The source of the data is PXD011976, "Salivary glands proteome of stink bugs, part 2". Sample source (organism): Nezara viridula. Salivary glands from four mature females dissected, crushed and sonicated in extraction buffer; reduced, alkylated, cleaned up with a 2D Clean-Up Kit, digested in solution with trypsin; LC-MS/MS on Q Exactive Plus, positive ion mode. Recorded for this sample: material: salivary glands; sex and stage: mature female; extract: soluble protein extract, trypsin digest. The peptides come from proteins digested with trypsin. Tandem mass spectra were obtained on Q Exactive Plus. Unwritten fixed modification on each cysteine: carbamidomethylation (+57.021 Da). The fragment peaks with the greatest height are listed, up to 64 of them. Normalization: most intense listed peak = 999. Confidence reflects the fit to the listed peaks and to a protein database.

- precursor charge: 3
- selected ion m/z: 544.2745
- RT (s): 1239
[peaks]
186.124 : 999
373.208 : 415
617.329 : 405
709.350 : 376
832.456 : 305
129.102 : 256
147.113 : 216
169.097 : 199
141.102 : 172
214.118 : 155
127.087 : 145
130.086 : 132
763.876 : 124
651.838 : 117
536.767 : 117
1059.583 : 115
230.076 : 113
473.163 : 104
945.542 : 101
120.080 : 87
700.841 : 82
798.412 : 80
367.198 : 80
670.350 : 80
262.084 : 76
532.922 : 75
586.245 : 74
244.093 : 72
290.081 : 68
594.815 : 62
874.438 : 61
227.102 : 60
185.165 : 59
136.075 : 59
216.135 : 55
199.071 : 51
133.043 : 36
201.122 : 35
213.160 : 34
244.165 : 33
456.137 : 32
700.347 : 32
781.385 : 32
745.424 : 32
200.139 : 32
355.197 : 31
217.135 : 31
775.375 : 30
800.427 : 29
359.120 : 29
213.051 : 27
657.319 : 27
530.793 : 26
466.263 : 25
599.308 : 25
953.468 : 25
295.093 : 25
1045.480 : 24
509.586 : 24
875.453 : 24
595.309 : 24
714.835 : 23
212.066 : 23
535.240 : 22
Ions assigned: {"147.11": "y1 +K", "373.21": "y3 +PE", "617.33": "y5 +PF", "745.42": "y6 +K", "832.46": "y7 +S", "945.54": "y8 +I", "1059.58": "y9 +N", "594.82": "y10(2+) +E", "651.84": "y11(2+) +N", "709.35": "y12(2+) +D", "214.12": "b2 +NV", "129.10": "y1-H2O", "130.09": "y1-NH3", "355.20": "y3-H2O", "700.35": "y12-H2O(2+)", "700.84": "y12-NH3(2+)", "186.12": "a2", "201.12": "internal IS", "216.14": "internal SK", "227.10": "internal PE", "230.08": "internal DN", "244.09": "internal NE", "359.12": "internal DNE", "473.16": "internal DNEN", "120.08": "immonium F"}
Call: NVDNENISKPFPEK
Match probability: 0.99
Mods: none
Formula: C71H111N19O25
Share of listed intensity explained: 67%
Bond coverage: 10 of 13
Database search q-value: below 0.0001